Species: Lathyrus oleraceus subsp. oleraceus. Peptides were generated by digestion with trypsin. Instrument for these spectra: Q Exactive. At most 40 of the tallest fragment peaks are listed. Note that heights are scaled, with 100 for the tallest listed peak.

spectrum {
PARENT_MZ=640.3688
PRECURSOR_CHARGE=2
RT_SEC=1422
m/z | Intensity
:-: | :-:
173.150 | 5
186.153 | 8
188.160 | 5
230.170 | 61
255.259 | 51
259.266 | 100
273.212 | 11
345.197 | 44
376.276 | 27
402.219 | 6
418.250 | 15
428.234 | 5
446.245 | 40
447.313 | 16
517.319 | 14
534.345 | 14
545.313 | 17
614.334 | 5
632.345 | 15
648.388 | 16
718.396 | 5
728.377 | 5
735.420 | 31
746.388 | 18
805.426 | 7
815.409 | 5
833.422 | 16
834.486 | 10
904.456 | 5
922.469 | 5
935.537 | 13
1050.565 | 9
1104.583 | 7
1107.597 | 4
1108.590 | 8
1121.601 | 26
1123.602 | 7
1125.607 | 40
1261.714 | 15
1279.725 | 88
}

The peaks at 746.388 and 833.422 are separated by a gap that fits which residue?
The observed gap, 87.034, agrees with the residue mass of serine (S), 87.032.

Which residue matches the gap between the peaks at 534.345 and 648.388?
The gap comes to 114.043. The residue that fits is asparagine (N), residue mass 114.043.

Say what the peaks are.
376.276 = y1, 447.313 = y2, 534.345 = y3, 648.388 = y4, 735.420 = y5, 834.486 = y6, 935.537 = y7, 345.197 = b1, 446.245 = b2, 545.313 = b3, 632.345 = b4, 746.388 = b5, 833.422 = b6, 904.456 = b7, 718.396 = y5-NH3, 428.234 = b2-H2O, 614.334 = b4-H2O, 728.377 = b5-H2O, 815.409 = b6-H2O, 418.250 = a2, 517.319 = a3, 805.426 = a6, 1279.725 = precursor, 230.170 = whole tag

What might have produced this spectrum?
(+229.16)-DTVSNSAK(+229.16) 99%